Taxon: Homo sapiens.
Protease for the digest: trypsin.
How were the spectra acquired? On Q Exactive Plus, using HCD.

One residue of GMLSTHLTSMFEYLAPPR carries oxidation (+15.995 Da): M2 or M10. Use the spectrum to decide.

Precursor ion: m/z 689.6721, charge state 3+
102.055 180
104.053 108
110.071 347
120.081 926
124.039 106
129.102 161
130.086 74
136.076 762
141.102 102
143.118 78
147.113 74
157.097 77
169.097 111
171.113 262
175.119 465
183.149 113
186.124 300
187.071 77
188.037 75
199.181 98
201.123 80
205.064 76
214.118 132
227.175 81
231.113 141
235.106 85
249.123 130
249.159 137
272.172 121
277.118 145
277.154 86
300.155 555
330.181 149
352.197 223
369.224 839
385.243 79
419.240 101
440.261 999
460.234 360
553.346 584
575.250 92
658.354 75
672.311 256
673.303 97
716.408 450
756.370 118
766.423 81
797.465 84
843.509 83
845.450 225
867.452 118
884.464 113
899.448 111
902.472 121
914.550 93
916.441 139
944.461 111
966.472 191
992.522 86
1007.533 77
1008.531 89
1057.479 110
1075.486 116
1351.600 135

Looking at b2 at 205.064 and b7 at 756.370, the match is with M2, not with M10. The residue carrying it is M2: GM[Oxidation]LSTHLTSMFEYLAPPR.

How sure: confident, 99%
Identified fragments:
102.055 immonium E
104.053 immonium M
110.071 immonium H
120.081 immonium F
136.076 immonium Y
141.102 internal AP-CO
169.097 internal AP
175.119 y1
201.123 internal LS
205.064 b2
249.123 internal FE-CO
249.159 internal YL-CO
272.172 y2
277.118 internal FE
277.154 internal YL
352.197 y3-NH3
369.224 y3
440.261 y4
553.346 y5
716.408 y6
756.370 b7
845.450 y7
992.522 y8
1057.479 b10-H2O
1075.486 b10
1351.600 b12